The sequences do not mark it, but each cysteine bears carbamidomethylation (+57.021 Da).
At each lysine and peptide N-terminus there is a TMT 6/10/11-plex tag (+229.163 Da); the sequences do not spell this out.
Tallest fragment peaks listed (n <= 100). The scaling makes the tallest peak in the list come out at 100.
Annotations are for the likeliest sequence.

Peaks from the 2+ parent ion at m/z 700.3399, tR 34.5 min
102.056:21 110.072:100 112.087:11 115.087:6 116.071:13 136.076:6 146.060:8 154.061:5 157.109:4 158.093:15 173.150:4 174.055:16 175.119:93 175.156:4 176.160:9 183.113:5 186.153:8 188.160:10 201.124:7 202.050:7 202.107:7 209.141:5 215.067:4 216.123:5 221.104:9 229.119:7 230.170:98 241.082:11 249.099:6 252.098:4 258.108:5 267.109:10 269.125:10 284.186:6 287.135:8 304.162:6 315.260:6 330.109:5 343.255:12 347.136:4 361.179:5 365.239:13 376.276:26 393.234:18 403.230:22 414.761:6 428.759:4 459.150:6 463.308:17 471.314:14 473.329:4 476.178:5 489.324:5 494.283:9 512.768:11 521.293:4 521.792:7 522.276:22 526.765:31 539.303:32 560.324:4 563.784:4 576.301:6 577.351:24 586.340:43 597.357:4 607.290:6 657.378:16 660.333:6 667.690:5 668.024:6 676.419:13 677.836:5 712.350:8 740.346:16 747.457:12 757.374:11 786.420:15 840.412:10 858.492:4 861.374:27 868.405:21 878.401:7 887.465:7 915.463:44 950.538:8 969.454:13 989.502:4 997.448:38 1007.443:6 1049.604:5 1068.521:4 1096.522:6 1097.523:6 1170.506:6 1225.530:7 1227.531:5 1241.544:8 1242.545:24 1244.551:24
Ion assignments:
230.170  intact tag
175.119  y1
997.448  b5
861.374  y6-NH3
522.276  b2
403.230  y3
868.405  b4
102.056  imm(E)
393.234  b1
740.346  b3
158.093  y1-NH3
969.454  a5
365.239  a1
112.087  imm(R-NH3)
840.412  a4
494.283  a2
712.350  a3
287.135  y2-NH3
878.401  y6
136.076  imm(Y)
304.162  y2
1007.443  y7
660.333  y5
1097.523  b6 isotope
1096.522  b6
476.178  int EW(+31.99)Q
157.109  y1-H2O
1068.521  a6
Leading candidate: YEW(+31.99)QEVER [0.90]
Modified residues: dioxidation on W3
Matched intensity: 39%
Bonds covered: 7 of 7
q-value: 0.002
Protein's organism: Mus musculus
Residues whose order the peaks leave open: none

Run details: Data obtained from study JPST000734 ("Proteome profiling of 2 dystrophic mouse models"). Sample source (organism): Mus musculus. Peptides were generated by digestion with trypsin. Measured on Q Exactive (HCD).